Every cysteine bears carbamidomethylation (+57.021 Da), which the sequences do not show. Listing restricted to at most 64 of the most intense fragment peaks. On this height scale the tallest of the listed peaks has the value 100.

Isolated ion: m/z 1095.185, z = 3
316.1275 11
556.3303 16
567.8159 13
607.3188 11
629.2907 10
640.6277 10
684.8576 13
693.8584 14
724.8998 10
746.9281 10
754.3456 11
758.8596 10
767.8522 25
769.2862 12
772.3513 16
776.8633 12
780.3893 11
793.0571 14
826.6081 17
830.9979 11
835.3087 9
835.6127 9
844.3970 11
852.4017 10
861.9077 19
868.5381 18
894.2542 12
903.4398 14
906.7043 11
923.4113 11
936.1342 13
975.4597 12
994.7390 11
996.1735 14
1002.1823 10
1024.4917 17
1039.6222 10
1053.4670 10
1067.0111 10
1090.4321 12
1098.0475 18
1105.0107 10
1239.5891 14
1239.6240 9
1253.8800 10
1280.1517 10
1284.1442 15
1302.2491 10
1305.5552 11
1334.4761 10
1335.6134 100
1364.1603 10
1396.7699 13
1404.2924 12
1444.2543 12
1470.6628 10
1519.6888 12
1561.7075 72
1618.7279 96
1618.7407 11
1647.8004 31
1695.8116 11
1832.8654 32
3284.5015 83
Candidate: KSDLFQEDLYPDTIGPEPSVEADEWFAGK [very likely, 90%]
Molecular formula: C149H215N33O51
Bond coverage: 9 of 28
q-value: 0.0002
Precursor neutral mass: 3282.533 Da
Peak identities: {"y7": 852.40, "y8": 923.41, "y12": 1335.61, "y14": 1561.71, "y15": 1618.74, "y17": 1832.87, "b10": 1239.59, "b13²⁺": 776.86, "b15²⁺": 861.91, "b19²⁺": 1067.01, "y14-H2O²⁺": 772.35, "b13-H2O²⁺": 767.85, "b14-H2O": 1647.80}

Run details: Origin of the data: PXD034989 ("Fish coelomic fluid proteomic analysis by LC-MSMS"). Cleaved with trypsin. These spectra were measured on timsTOF Pro.